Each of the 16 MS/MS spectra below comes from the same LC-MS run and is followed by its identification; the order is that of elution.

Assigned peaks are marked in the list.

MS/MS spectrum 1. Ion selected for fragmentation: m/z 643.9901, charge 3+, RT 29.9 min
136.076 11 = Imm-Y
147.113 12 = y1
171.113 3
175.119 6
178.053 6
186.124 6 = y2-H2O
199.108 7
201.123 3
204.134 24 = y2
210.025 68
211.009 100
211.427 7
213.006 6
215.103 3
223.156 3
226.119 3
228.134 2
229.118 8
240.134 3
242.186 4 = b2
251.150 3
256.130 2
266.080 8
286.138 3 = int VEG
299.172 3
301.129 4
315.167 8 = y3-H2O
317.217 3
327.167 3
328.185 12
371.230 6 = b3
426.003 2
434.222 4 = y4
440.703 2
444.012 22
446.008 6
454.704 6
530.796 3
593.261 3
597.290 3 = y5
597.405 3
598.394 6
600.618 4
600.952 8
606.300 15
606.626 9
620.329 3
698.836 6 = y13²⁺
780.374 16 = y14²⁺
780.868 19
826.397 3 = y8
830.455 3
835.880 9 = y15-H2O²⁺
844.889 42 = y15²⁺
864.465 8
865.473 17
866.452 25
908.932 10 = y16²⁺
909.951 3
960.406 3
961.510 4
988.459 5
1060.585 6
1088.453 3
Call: IKEYADRVEGATYTEGK (0.99)
Precursor error: +0.3 ppm
Bond coverage: 9 of 16
Observed mass: 1928.948 Da

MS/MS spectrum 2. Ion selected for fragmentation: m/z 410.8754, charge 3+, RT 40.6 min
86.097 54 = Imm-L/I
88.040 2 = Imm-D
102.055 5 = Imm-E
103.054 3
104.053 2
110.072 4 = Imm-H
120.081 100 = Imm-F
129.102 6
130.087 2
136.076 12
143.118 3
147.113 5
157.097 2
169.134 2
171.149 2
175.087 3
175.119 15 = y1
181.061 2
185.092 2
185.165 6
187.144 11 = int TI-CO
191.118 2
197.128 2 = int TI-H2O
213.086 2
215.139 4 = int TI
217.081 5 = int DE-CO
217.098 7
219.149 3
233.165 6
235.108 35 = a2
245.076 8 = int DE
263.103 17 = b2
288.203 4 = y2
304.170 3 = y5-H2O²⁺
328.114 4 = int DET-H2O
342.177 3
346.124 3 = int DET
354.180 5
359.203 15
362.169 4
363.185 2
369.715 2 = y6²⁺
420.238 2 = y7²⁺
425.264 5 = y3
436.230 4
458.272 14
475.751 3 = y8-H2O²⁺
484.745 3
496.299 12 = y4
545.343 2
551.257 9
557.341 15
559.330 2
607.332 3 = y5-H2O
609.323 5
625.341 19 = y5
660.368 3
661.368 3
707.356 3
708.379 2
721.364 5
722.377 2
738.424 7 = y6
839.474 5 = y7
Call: FDETIEAHLR (0.99)
Precursor error: +0.3 ppm
Bond coverage: 8 of 9
Observed mass: 1229.604 Da

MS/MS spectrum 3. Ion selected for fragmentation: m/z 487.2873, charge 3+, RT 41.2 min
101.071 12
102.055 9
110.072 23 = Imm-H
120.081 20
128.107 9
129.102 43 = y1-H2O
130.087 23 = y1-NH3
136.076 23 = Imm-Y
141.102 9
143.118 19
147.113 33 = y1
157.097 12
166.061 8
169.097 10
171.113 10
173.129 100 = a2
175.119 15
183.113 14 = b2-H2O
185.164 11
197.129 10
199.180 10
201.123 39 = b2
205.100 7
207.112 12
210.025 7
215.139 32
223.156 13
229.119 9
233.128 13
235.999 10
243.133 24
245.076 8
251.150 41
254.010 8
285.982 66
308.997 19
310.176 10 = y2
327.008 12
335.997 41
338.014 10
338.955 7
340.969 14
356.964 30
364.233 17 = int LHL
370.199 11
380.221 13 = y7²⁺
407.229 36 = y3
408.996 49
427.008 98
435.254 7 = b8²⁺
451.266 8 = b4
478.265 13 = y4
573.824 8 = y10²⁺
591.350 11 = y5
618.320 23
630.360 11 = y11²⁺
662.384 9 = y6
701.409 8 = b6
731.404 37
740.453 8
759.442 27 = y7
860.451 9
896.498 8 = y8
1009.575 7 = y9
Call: TVLHLHPALAPYK (0.99)
Precursor error: +3.7 ppm
Bond coverage: 11 of 12
Observed mass: 1458.840 Da

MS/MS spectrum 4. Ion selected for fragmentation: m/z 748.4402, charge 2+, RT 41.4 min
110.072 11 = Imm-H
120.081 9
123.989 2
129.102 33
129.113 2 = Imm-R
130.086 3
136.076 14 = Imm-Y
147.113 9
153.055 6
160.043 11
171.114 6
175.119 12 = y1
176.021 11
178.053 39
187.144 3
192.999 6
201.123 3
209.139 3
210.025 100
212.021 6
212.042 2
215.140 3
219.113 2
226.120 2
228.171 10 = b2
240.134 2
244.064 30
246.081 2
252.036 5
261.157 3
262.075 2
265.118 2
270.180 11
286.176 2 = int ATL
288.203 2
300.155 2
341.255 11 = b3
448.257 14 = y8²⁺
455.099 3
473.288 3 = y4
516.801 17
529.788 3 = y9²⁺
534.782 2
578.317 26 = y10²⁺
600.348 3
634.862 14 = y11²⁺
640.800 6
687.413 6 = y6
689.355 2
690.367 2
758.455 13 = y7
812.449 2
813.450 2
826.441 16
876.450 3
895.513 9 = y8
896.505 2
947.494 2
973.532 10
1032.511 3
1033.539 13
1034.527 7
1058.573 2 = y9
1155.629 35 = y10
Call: VKLPYHATLGIQR (0.98)
Precursor error: -0.8 ppm
Bond coverage: 8 of 12
Observed mass: 1494.866 Da

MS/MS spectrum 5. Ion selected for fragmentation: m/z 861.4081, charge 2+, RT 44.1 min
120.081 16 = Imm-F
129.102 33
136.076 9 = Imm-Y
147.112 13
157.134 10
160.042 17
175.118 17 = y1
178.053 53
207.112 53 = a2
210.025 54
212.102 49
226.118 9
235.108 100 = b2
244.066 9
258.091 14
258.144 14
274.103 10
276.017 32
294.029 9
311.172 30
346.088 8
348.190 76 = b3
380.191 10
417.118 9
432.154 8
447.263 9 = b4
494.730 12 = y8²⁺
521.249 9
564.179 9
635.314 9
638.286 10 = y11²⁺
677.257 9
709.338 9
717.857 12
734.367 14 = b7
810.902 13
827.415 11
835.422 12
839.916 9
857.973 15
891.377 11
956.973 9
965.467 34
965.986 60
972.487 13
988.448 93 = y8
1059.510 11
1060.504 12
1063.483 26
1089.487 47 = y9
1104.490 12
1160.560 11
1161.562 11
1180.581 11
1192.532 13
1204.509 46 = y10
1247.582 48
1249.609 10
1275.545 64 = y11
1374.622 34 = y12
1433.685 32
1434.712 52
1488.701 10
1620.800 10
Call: SFIVADTPGHEEYTR (0.99)
Precursor error: -2.3 ppm
Bond coverage: 7 of 14
Observed mass: 1720.802 Da
Apparently also in the isolation window: M(+15.99)SGEC(+57.02)APNVSVSVSTSHTTISGGGSR/3 at m/z 861.07, with y9 835.42, y10 972.49, y11 1059.51, y12 1160.56, y15 1433.69

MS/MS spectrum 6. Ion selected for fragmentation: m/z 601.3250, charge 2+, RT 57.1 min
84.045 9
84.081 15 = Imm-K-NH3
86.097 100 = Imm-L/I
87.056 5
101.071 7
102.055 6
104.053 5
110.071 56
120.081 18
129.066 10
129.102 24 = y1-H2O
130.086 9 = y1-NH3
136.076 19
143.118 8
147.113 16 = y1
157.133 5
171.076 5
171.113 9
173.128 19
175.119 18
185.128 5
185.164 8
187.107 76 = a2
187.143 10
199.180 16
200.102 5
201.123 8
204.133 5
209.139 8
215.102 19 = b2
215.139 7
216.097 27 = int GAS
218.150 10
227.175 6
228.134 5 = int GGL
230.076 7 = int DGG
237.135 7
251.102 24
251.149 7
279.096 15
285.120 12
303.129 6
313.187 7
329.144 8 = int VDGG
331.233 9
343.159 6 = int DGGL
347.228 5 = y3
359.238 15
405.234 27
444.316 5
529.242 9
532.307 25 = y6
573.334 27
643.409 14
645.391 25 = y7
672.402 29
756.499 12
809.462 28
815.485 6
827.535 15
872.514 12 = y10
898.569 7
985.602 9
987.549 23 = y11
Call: DVDGGLIGGASLK (0.99)
Precursor error: +0.4 ppm
Bond coverage: 6 of 12
Observed mass: 1200.635 Da

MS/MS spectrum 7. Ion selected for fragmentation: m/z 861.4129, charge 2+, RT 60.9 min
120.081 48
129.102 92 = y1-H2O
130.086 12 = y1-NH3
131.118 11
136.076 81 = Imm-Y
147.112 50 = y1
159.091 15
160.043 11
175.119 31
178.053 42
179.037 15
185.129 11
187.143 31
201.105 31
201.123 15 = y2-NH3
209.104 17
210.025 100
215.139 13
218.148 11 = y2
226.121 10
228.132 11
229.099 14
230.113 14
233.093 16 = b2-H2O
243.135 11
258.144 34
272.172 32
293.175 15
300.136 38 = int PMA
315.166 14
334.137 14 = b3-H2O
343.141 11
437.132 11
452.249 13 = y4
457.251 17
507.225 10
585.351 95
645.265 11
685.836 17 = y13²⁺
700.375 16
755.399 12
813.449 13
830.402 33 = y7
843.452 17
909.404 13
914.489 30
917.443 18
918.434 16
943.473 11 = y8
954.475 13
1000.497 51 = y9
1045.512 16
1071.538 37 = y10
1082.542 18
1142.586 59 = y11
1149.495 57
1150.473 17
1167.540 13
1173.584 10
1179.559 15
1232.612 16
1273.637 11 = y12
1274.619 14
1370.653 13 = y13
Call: YSTPMAAGLTYNYAAK (0.99)
Precursor error: -1.1 ppm
Bond coverage: 10 of 15
Observed mass: 1720.811 Da

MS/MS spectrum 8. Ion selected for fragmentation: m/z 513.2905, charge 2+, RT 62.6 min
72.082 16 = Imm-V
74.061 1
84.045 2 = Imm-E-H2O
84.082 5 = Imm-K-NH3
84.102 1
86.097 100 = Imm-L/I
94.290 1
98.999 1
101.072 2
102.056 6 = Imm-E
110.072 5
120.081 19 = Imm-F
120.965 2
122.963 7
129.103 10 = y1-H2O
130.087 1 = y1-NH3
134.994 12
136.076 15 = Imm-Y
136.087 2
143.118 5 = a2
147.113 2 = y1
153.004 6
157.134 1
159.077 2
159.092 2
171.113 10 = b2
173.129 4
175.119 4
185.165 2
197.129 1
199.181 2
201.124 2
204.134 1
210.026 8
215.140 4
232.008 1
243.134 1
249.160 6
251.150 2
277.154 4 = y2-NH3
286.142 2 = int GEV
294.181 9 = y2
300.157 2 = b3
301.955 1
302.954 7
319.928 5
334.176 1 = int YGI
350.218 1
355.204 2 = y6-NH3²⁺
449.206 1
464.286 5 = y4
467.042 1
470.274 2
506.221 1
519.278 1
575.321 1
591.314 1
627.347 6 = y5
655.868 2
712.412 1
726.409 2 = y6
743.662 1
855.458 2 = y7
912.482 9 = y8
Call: IGEVYGIFK (0.90)
Precursor error: +6.9 ppm
Bond coverage: 7 of 8
Observed mass: 1024.566 Da

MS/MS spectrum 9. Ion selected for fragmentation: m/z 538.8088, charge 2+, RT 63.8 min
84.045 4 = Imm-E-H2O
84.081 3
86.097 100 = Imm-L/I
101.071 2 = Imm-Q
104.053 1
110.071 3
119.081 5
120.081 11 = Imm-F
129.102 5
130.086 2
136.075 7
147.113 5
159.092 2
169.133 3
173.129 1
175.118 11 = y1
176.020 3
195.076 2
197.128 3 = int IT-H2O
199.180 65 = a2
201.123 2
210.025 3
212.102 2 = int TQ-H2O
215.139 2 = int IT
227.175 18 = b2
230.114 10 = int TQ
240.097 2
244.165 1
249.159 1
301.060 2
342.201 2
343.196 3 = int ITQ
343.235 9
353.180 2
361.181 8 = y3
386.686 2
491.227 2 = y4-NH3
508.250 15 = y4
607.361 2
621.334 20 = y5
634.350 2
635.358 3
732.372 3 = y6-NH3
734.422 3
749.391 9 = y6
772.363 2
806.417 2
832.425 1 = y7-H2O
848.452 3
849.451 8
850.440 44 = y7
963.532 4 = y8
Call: LITQLFGER (0.99)
Precursor error: +0.4 ppm
Bond coverage: 7 of 8
Observed mass: 1075.603 Da

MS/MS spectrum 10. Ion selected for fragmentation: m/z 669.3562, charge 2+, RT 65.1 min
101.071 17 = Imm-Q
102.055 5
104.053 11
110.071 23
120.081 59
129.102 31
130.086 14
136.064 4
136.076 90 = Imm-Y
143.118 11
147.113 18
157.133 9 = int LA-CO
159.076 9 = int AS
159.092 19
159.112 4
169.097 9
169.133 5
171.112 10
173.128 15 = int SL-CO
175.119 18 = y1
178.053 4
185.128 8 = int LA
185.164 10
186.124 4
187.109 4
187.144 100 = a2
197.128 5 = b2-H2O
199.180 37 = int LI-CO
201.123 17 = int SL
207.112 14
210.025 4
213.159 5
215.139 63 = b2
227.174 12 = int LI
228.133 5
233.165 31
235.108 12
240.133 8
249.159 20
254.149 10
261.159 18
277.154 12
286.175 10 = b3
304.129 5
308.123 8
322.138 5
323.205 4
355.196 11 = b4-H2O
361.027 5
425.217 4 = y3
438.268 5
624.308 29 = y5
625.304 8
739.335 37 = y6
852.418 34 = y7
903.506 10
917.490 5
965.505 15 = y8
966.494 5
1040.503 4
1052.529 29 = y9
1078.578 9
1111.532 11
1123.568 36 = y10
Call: TLASLIDAQYSR (0.99)
Precursor error: -0.6 ppm
Bond coverage: 8 of 11
Observed mass: 1336.698 Da

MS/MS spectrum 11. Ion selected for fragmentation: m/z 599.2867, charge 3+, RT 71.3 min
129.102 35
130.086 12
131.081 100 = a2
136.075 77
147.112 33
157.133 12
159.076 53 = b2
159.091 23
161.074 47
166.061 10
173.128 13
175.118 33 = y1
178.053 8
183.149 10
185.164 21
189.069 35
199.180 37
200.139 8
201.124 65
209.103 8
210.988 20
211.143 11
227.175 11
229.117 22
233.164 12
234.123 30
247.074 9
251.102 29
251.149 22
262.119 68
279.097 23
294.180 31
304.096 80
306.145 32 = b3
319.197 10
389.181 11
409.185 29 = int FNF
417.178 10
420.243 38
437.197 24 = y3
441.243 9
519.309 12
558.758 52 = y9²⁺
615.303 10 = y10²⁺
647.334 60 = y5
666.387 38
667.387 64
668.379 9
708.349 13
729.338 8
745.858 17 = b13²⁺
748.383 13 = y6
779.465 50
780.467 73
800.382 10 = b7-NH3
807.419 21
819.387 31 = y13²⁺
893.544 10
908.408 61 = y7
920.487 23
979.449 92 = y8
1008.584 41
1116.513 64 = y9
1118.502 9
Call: SAFNFIHAC(+57.02)TPIMMR (0.99)
Precursor error: +0.8 ppm
Bond coverage: 11 of 14
Observed mass: 1794.838 Da
Apparently also in the isolation window: GMDIIFVTTAK/2 at m/z 598.32, with y1 147.11, b2 189.07, b3 304.10, y3 319.20, b4 417.18, y4 420.24, y5 519.31, y7 779.47

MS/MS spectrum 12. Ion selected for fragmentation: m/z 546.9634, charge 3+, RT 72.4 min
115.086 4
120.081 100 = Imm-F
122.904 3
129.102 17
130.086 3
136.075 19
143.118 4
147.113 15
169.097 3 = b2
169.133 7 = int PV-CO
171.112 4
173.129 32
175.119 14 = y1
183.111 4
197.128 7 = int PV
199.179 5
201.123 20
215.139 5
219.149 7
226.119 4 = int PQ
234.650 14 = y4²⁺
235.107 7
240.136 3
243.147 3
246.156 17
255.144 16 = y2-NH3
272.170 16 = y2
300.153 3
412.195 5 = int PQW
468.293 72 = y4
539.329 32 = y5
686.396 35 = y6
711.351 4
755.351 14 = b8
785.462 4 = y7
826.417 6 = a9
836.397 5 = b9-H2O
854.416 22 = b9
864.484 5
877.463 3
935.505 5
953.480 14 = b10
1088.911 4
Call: APQWTGGGVVFAPVPR (0.99)
Precursor error: +0.3 ppm
Bond coverage: 8 of 15
Observed mass: 1637.868 Da

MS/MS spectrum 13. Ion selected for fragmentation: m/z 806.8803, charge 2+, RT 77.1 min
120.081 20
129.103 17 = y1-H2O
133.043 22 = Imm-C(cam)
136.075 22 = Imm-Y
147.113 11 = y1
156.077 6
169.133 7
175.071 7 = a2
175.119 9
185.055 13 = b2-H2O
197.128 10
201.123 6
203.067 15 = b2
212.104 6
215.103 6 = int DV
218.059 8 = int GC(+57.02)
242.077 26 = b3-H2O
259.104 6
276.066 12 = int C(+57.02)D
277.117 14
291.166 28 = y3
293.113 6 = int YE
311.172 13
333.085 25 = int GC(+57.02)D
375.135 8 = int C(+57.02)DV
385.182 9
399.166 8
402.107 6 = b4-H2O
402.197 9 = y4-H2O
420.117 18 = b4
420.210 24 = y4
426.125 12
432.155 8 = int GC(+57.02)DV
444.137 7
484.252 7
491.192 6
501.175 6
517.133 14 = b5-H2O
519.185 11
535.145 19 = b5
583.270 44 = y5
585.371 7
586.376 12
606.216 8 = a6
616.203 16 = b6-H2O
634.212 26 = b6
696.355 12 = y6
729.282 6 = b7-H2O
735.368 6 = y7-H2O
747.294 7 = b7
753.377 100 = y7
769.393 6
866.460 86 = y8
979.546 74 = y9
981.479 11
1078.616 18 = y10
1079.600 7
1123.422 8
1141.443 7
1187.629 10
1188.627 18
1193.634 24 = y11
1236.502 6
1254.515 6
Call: DSGC(+57.02)DVIIGLYEGSK (0.99)
Precursor error: +0.6 ppm
Bond coverage: 11 of 14
Observed mass: 1611.746 Da

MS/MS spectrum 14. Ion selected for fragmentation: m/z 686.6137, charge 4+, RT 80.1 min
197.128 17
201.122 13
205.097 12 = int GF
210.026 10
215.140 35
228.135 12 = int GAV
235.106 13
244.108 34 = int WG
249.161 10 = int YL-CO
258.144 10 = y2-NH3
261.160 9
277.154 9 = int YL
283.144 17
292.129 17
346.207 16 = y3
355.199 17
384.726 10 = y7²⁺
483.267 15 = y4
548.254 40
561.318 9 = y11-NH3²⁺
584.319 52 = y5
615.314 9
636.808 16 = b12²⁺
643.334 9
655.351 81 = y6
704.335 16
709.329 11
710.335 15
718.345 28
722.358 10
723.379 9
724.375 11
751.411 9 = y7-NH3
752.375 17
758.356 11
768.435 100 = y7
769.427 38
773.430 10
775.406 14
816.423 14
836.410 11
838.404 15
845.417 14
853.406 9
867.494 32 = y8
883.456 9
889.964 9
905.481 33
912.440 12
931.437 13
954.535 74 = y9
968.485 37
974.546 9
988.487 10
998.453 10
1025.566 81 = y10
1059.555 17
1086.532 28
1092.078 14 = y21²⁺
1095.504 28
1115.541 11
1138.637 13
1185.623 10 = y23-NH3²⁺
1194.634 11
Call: AVWGFNGTERPGAVYLASVLATHAQK (0.90)
Precursor error: +0.6 ppm
Bond coverage: 10 of 25
Observed mass: 2742.426 Da

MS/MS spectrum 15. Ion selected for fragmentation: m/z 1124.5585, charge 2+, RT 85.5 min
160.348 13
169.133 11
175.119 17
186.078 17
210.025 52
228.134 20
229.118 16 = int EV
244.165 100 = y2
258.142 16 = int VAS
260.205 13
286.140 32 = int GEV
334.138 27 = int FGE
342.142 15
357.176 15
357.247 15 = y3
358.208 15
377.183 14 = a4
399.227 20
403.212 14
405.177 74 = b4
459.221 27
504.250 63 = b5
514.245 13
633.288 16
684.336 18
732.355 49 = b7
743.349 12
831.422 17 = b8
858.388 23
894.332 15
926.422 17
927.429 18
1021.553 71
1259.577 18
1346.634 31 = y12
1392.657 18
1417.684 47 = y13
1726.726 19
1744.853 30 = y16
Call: AFGEVVEVASSAESTYTYIPK (0.90)
Precursor error: +3.4 ppm
Bond coverage: 7 of 20
Observed mass: 2247.102 Da

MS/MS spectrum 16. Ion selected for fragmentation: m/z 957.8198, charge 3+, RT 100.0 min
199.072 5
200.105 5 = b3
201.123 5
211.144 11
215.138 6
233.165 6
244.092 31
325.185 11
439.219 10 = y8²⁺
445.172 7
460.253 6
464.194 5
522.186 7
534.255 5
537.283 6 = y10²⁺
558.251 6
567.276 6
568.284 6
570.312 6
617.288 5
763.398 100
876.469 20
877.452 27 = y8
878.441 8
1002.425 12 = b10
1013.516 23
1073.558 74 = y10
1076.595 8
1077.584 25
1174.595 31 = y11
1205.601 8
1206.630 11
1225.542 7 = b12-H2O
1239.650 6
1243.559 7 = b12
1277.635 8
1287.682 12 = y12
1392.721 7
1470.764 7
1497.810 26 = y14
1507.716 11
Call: GAALSQNDNMLQMPIITPVSAETWGVK (0.90)
Precursor error: +2.4 ppm
Bond coverage: 8 of 26
Observed mass: 2870.438 Da

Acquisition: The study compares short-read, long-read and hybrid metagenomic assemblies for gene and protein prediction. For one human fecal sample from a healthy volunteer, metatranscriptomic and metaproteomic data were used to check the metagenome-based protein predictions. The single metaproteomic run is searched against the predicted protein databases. The sample: organism: human gut metagenome; material: feces; clinical group: healthy; extract: protein fraction from sequential DNA/RNA/protein extraction, in-gel tryptic digest. The proteins were cleaved with trypsin. Acquisition was done on Q Exactive HF.